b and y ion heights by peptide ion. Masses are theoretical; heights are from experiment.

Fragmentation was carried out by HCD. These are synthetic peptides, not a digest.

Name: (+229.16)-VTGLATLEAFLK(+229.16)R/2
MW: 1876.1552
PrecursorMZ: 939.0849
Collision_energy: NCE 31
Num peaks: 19
175.119 490 y1
329.239 999 b1
430.286 430 b2
487.308 270 b3
600.392 559 b4
645.461 150 y3
671.429 519 b5
772.477 250 b6
774.969 200 y12^2+
852.029 280 b12^2+
863.566 609 y5
885.561 260 b7
992.609 260 y6
1014.603 320 b8
1085.640 150 b9
1206.741 240 y8
1277.778 400 y9
1447.883 200 y11
1548.931 300 y12

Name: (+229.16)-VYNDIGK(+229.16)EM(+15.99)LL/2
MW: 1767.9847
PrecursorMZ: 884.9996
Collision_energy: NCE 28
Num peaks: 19
329.239 659 b1
392.221 20 y3
492.302 230 b2
606.345 120 b3
624.871 270 b7^2+
689.393 519 b8^2+
720.884 30 y10^2+
721.372 999 b4
762.910 480 b9^2+
819.452 849 b10^2+
834.456 280 b5
878.522 40 y5
891.477 50 b6
935.543 220 y6
1048.627 400 y7
1163.654 70 y8
1277.697 90 y9
1377.778 90 b8
1440.761 160 y10

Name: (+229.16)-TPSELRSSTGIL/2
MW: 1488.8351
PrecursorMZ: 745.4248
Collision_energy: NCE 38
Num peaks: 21
132.102 40 y1
245.186 50 y2
331.218 999 b1
457.269 120 b6^2+
500.785 40 b7^2+
515.303 50 b3
544.301 20 b8^2+
577.319 20 y6
580.320 10 y11^2+
594.825 20 b9^2+
623.335 130 b10^2+
644.345 290 b4
679.878 120 b11^2+
733.420 60 y7
757.429 80 b5
846.504 200 y8
975.547 10 y9
1000.562 20 b7
1062.579 30 y10
1159.632 509 y11
1245.664 10 b10

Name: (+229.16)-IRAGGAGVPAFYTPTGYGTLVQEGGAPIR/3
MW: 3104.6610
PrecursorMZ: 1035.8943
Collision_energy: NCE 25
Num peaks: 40
175.119 17 y1
385.256 69 y3
456.293 69 y4
504.811 17 b9^2+
540.330 69 b10^2+
570.336 86 y6
613.864 190 b11^2+
695.396 327 b12^2+
699.378 52 y7
709.375 17 y14^2+
745.919 999 b13^2+
808.426 465 y16^2+
827.437 138 y8
844.970 121 b15^2+
858.949 138 y17^2+
873.480 121 b16^2+
911.562 172 b8
926.505 121 y9
940.481 34 y18^2+
955.012 241 b17^2+
983.523 69 b18^2+
1034.047 121 b19^2+
1039.589 52 y10
1079.652 34 b10
1090.589 121 b20^2+
1098.060 121 y21^2+
1140.123 155 b21^2+
1140.637 138 y11
1197.659 190 y12
1204.152 69 b22^2+
1226.721 52 b11
1268.673 86 b23^2+
1360.722 52 y13
1361.214 52 b26^2+
1389.784 69 b12
1417.743 52 y14
1490.832 172 b13
1518.791 34 y15
1615.844 310 y16
1716.891 52 y17

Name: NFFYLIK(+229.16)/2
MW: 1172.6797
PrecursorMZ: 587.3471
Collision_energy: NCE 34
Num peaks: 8
262.119 290 b2
376.276 789 y1
409.187 509 b3
489.360 999 y2
572.250 70 b4
602.444 589 y3
765.507 480 y4
912.576 300 y5

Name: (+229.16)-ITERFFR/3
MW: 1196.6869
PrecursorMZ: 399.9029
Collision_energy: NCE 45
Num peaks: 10
175.119 999 y1
313.182 80 y4^2+
322.187 450 y2
343.254 709 b1
365.226 160 b4^2+
377.703 20 y5^2+
428.227 70 y6^2+
444.302 270 b2
469.256 430 y3
573.345 130 b3

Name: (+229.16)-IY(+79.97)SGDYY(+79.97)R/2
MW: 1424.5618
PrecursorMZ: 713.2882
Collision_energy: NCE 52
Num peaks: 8
175.119 999 y1
343.254 370 b1
418.149 110 y2
581.212 270 y3
586.284 110 b2
673.316 80 b3
730.337 80 b4
845.364 160 b5

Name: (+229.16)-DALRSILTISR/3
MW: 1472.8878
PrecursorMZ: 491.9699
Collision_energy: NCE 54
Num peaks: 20
175.119 879 y1
262.151 220 y2
343.213 370 b4^2+
345.197 989 b1
375.235 110 y3
386.729 270 b5^2+
395.245 30 y7^2+
416.234 999 b2
443.271 110 b6^2+
476.283 250 y4
499.813 50 b7^2+
529.318 340 b3
550.337 20 b8^2+
565.356 20 y10^2+
589.367 180 y5
685.419 20 b4
702.451 50 y6
772.451 20 b5
789.483 80 y7
885.536 20 b6

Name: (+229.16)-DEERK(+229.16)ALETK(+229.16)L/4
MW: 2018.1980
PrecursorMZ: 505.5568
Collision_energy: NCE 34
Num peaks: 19
132.102 30 y1
345.197 200 b1
372.885 30 b5^3+
380.195 50 b4^2+
396.564 30 b6^3+
434.259 50 b7^3+
472.982 120 y8^3+
474.240 390 b2
489.360 120 y2
510.956 10 b9^3+
515.996 999 y9^3+
559.010 270 y10^3+
590.407 210 y3
594.343 20 b6^2+
603.282 70 b3
630.918 80 y7^2+
719.450 110 y4
832.534 30 y5
903.571 30 y6

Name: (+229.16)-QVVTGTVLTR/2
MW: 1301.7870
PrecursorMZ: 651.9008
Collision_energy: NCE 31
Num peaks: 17
175.119 609 y1
276.167 70 y2
358.229 949 b1
389.251 40 y3
457.297 639 b2
488.319 30 y4
556.366 390 b3
646.388 190 y6
657.413 210 b4
714.435 70 b5
747.436 380 y7
815.482 420 b6
846.504 689 y8
914.551 460 b7
945.573 999 y9
1027.635 310 b8
1128.683 260 b9

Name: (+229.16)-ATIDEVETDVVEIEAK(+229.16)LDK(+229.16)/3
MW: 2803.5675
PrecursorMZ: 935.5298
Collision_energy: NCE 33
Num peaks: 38
301.207 240 b1
376.276 999 y1
402.255 160 b2
481.326 70 y4^2+
491.303 180 y2
515.339 140 b3
516.845 290 y5^2+
581.366 120 y6^2+
604.387 220 y3
630.366 410 b4
637.908 240 y7^2+
702.429 150 y8^2+
751.963 110 y9^2+
759.409 240 b5
801.498 290 y10^2+
858.477 200 b6
859.011 50 y11^2+
909.535 100 y12^2+
961.645 110 y4
974.056 70 y13^2+
987.520 120 b7
1023.590 70 y14^2+
1032.682 110 y5
1088.112 180 y15^2+
1101.101 120 b16^2+
1145.625 80 y16^2+
1157.643 70 b17^2+
1161.724 110 y6
1202.167 30 y17^2+
1203.594 150 b9
1215.157 240 b18^2+
1252.691 70 y18^2+
1274.808 50 y7
1302.663 60 b10
1401.731 20 b11
1403.851 60 y8
1502.919 40 y9
1530.774 30 b12

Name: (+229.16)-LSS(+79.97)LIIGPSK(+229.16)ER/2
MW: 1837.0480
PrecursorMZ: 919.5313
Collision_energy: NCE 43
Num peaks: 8
175.119 470 y1
304.162 60 y2
343.254 999 b1
430.286 440 b2
845.504 150 y5
902.526 400 y6
1015.610 240 y7
1128.694 100 y8

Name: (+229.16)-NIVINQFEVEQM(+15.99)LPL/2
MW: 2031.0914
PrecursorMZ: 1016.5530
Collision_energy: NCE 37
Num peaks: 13
229.155 999 y2
342.239 60 y3
344.213 160 b1
457.297 360 b2
556.366 789 b3
669.450 749 b4
783.493 320 b5
911.551 569 b6
1058.620 210 b7
1187.662 470 b8
1286.731 170 b9
1415.773 130 b10
1543.832 30 b11

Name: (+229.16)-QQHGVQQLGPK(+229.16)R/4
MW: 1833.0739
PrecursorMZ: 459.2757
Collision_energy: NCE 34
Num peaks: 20
175.119 230 y1
312.177 270 b3^2+
340.688 320 b4^2+
343.729 20 y4^2+
358.229 100 b1
390.222 60 b5^2+
400.271 50 y5^2+
450.272 140 y10^3+
464.301 100 y6^2+
486.287 390 b2
518.280 90 b7^2+
528.330 380 y7^2+
553.995 20 b11^3+
577.864 220 y8^2+
606.375 999 y9^2+
623.346 30 b3
674.904 70 y10^2+
680.368 20 b4
779.436 10 b5
1055.652 20 y7